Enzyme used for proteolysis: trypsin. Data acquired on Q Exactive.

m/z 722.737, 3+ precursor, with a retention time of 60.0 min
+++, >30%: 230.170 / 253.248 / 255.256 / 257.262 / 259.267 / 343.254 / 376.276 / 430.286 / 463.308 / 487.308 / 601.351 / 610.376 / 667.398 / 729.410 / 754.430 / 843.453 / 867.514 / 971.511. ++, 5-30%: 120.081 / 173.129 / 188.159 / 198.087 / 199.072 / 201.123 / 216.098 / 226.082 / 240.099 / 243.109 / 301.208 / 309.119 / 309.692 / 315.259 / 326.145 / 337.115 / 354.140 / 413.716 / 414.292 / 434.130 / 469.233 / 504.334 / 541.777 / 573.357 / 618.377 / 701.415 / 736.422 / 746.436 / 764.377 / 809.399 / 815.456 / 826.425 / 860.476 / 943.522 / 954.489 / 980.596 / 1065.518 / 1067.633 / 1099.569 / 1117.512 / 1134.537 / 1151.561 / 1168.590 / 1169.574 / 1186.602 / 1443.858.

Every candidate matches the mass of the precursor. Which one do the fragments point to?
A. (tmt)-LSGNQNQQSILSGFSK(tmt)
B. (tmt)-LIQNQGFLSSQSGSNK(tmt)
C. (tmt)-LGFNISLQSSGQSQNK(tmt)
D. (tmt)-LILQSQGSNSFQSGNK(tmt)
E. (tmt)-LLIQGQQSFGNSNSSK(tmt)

(tmt)-LSGNQNQQSILSGFSK(tmt), choice A.

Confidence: very strong
Assigned peaks: {"Imm-F": 120.081, "int. SI-CO": 173.129, "int. QS-H2O": 198.087, "int. SI": 201.123, "int. QS": 216.098, "tag ion": 230.170, "int. NQ": 243.109, "a1": 315.259, "b1": 343.254, "y1": 376.276, "b2": 430.286, "y2": 463.308, "b3": 487.308, "a4": 573.357, "b4": 601.351, "y3": 610.376, "y4": 667.398, "a5": 701.415, "b5": 729.410, "y5-H2O": 736.422, "y5": 754.430, "a6": 815.456, "b6-NH3": 826.425, "b6": 843.453, "y6": 867.514, "a7": 943.522, "b7-NH3": 954.489, "b7": 971.511, "y7": 980.596, "y8": 1067.633, "b8": 1099.569, "b9-H2O": 1168.590, "b9-NH3": 1169.574, "b9": 1186.602}